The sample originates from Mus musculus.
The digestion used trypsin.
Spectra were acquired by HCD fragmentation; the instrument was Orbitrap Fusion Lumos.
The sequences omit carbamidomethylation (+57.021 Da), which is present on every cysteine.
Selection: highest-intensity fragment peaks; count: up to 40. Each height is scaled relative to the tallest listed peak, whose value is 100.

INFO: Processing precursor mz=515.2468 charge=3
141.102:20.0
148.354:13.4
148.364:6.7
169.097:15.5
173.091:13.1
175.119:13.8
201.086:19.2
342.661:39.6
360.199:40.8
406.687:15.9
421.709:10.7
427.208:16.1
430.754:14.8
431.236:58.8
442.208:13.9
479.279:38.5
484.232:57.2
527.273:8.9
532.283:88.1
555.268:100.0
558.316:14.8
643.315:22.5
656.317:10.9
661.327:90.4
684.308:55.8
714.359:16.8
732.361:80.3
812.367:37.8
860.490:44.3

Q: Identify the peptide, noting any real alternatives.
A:
1. HAFAGAEQAETAANR (0.99)

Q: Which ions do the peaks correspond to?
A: 173.091 is int. TA; 175.119 is y1; 201.086 is int. AE; 342.661 is b7++; 360.199 is y3; 406.687 is b8++; 421.709 is y8-H2O++; 427.208 is b4; 431.236 is y4; 442.208 is b9++; 484.232 is b5; 527.273 is a6; 532.283 is y5; 555.268 is b6; 643.315 is y6-H2O; 656.317 is a7; 661.327 is y6; 684.308 is b7; 714.359 is y7-H2O; 732.361 is y7; 812.367 is b8